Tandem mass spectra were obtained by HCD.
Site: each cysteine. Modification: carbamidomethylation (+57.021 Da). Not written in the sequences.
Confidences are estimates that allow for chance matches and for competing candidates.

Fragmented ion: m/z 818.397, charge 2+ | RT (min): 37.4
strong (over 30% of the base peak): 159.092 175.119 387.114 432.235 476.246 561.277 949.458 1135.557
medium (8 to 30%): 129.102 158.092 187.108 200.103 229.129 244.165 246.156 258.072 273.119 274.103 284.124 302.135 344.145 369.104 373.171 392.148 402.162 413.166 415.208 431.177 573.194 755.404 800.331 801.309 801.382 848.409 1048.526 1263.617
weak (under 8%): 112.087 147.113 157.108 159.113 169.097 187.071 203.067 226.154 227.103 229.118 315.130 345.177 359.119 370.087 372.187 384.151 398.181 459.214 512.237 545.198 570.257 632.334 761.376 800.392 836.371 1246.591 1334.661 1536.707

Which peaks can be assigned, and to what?
* 112.087 = R-17 immonium
* 159.113 = a2
* 169.097 = b2-18
* 187.108 = b2
* 229.118 = y2-17
* 274.103 = internal SN(+0.98)A
* 284.124 = b3-18
* 302.135 = b3
* 315.130 = internal N(+0.98)AQ
* 345.177 = a4
* 373.171 = b4
* 402.162 = internal SN(+0.98)AQ
* 570.257 = b6-18
* 632.334 = y5
* 761.376 = y6
* 848.409 = y7
* 949.458 = y8
* 1048.526 = y9
* 1135.557 = y10
* 1246.591 = y11-17
* 1263.617 = y11
* 1334.661 = y12
* 1536.707 = y14

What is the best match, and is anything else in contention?
#1 VSN(+0.98)AQSVTSERETNI: almost certain, 99%

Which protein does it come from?
Monocarboxylate transporter 2 (SLC16A7, O60669), residues 464 to 478.

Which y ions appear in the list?
y5, y6, y7, y8, y9, y10, y11, y12 and y14.